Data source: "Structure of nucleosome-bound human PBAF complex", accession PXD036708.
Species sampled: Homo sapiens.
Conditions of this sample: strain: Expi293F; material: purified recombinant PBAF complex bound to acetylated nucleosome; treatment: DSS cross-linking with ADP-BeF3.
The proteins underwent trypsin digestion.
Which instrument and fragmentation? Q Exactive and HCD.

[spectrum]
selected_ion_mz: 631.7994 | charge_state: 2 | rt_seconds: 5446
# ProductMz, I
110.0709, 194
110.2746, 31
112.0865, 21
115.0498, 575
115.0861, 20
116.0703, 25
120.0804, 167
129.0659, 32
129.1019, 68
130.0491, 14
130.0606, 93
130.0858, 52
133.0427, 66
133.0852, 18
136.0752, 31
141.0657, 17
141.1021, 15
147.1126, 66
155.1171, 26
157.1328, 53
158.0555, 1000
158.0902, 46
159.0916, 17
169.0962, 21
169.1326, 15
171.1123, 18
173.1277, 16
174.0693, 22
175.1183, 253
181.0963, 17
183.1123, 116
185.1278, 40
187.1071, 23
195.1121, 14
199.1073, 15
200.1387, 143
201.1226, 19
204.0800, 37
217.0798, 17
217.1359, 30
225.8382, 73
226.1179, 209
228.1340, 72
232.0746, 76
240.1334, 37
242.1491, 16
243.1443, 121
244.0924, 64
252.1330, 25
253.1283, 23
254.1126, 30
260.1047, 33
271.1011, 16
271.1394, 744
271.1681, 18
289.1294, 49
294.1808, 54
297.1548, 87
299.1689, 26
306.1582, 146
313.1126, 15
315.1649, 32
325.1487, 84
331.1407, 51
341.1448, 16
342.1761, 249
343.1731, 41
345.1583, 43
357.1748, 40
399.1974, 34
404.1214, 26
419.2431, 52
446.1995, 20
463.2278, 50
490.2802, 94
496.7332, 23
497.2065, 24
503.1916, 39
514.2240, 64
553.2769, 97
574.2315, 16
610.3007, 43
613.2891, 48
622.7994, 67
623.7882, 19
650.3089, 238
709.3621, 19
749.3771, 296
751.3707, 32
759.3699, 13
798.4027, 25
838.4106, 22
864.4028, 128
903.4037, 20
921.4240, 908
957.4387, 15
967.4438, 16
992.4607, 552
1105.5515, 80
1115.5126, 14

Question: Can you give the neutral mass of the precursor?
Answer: 1261.584 Da [(m/z − 1.00728) × 2].

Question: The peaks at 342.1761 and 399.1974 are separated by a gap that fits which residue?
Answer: The gap amounts to 57.0213; the matching residue is glycine (G) at residue mass 57.0215.

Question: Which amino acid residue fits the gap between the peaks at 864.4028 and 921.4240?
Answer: Measured gap 57.0212 versus residue mass 57.0215: a match to glycine (G).

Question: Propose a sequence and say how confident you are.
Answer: [+43.0058]-NLAGDVC[+57.0215]AIMR, probable

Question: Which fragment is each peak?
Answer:
112.0865  R-NH3 immonium
129.0659  AG internal
130.0606  a1+
133.0427  C(cam) immonium
157.1328  LA-CO internal
158.0555  b1+
158.0902  y1-NH3+
175.1183  y1+
185.1278  LA internal
204.0800  C[+57.0215]A-CO internal
232.0746  C[+57.0215]A internal
242.1491  LAG internal
243.1443  a2+
244.0924  AGD internal
253.1283  b2-H2O+
254.1126  b2-NH3+
260.1047  VC[+57.0215] internal
271.1394  b2+
289.1294  y2-NH3+
306.1582  y2+
325.1487  b3-NH3+
331.1407  VC[+57.0215]A internal
342.1761  b3+
345.1583  C[+57.0215]AI internal
357.1748  LAGD internal
399.1974  b4+
419.2431  y3+
490.2802  y4+
496.7332  y9++
514.2240  b5+
553.2769  y10++
613.2891  b6+
622.7994  p-H2O++
650.3089  y5+
749.3771  y6+
864.4028  y7+
921.4240  y8+
957.4387  b9+
992.4607  y9+
1105.5515  y10+

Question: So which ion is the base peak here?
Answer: m/z 158.0555 is b1+: the first residue (N), charge 1+.

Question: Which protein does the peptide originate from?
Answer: SWI/SNF complex subunit SMARCC2 (SMARCC2, Q8TAQ2), residues 489 to 499.